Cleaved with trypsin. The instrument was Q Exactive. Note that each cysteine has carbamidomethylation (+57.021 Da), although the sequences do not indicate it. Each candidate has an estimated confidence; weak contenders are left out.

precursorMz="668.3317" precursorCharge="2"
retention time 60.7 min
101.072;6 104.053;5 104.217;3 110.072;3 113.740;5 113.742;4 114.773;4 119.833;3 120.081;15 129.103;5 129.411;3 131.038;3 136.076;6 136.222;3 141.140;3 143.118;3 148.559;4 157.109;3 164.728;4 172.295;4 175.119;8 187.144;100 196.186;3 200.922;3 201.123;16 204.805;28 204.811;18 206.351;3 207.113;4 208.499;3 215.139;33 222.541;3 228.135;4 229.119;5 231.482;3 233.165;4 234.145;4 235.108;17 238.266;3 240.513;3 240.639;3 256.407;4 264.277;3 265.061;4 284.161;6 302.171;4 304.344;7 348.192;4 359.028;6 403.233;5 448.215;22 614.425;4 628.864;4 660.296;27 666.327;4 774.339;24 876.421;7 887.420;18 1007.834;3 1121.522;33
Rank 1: TISFINPDGSER
Probability: 99%
Runners-up: n/a
Error: +1.6 ppm
Bonds covered: 7 of 11
Measured neutral mass: 1334.649 Da
Fragment ions:
- a2, 187.144
- b2, 215.139
- y10, 1121.522
- y6, 660.296
- y7, 774.339
- y4, 448.215
- y8, 887.420
- SF internal, 235.108
- IS internal, 201.123
- immonium F, 120.081
- y1, 175.119
- b3-H2O, 284.161
- b3, 302.171
- SF-CO internal, 207.113
- ISF internal, 348.192
- IN internal, 228.135
- y1-H2O, 157.109